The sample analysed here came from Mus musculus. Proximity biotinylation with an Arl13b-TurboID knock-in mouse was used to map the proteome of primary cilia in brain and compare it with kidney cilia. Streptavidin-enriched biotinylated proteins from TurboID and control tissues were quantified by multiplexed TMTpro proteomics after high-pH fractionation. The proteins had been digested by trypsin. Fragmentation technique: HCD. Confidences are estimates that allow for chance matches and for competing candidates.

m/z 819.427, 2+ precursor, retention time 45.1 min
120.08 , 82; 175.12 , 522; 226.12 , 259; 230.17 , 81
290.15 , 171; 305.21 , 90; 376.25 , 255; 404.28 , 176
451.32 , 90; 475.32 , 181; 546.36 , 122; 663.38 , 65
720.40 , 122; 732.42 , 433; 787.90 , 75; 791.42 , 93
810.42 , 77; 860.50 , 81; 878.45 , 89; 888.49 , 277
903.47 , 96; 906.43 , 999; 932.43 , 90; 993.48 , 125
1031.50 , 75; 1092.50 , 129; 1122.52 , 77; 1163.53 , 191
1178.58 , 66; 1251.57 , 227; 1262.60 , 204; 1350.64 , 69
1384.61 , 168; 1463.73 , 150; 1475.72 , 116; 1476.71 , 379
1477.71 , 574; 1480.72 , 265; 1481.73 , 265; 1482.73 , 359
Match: [+304.2071]-AVAADSPGFVEDR (confidence 99%)
Mods: a TMTpro tag on the N-terminus
Explained intensity: 45%
Protein match: Complex I assembly factor TIMMDC1, mitochondrial (Timmdc1, Q8BUY5)
Observed mass: 1636.839 Da
Termini: one end was not made by the enzyme
Labelled peaks: 120.08 imm. F; 175.12 y1; 290.15 y2; 305.21 tag ion; 376.25 b1; 475.32 b2; 546.36 b3; 732.42 b5; 810.42 p-H2O++; 906.43 y8; 1092.50 y10; 1163.53 y11; 1262.60 y12; 1463.73 b12